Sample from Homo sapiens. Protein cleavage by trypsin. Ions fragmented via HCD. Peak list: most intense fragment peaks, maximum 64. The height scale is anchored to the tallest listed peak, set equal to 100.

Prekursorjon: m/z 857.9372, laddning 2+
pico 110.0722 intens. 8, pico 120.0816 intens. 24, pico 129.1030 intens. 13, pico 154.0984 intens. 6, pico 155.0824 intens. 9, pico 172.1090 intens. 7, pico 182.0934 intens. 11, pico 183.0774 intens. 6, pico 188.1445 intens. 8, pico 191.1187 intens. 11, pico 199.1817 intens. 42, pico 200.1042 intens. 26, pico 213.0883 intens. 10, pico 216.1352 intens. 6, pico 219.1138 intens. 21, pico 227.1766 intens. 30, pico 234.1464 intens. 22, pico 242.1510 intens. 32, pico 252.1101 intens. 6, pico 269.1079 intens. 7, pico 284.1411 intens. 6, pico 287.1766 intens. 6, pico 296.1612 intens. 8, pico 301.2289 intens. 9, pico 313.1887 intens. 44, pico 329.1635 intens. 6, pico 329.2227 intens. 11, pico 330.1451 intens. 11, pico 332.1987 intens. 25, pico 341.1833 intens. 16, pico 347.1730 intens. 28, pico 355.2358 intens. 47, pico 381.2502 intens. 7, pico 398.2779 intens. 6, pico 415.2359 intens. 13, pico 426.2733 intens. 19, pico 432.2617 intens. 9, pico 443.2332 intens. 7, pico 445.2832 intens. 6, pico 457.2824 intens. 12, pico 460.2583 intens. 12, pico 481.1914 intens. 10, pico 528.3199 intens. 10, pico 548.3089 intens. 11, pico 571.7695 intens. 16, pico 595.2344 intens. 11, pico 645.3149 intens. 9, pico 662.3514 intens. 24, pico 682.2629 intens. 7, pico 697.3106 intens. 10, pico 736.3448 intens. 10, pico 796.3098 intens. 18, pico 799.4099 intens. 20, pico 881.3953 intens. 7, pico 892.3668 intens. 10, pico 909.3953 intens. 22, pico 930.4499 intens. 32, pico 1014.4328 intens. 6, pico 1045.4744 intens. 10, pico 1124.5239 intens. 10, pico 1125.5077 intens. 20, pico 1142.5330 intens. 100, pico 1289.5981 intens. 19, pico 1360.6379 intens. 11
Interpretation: ILQAFPDMHNSNISK
Posterior probability: 0.99
PTMs: none
Bond coverage: 10 of 14
Precursor neutral mass: 1713.860 Da
What each peak is:
| m/z | ion |
|---|---|
| 110.0722 | imm(H) |
| 120.0816 | imm(F) |
| 129.1030 | y1-H2O |
| 172.1090 | int QA-CO |
| 191.1187 | int AF-CO |
| 199.1817 | a2 |
| 200.1042 | int QA |
| 213.0883 | int PD |
| 216.1352 | y2-H2O |
| 219.1138 | int AF |
| 227.1766 | b2 |
| 234.1464 | y2 |
| 242.1510 | int LQ |
| 252.1101 | int HN |
| 269.1079 | int MH |
| 313.1887 | int LQA |
| 329.2227 | y3-H2O |
| 347.1730 | int QAF |
| 355.2358 | b3 |
| 398.2779 | a4 |
| 426.2733 | b4 |
| 460.2583 | int LQAF |
| 481.1914 | int PDMH |
| 548.3089 | y5 |
| 571.7695 | y10²⁺ |
| 595.2344 | int PDMHN |
| 662.3514 | y6 |
| 682.2629 | int PDMHNS |
| 736.3448 | y13-NH3²⁺ |
| 799.4099 | y7 |
| 930.4499 | y8 |
| 1045.4744 | y9 |
| 1124.5239 | y10-H2O |
| 1125.5077 | y10-NH3 |
| 1142.5330 | y10 |
| 1289.5981 | y11 |
| 1360.6379 | y12 |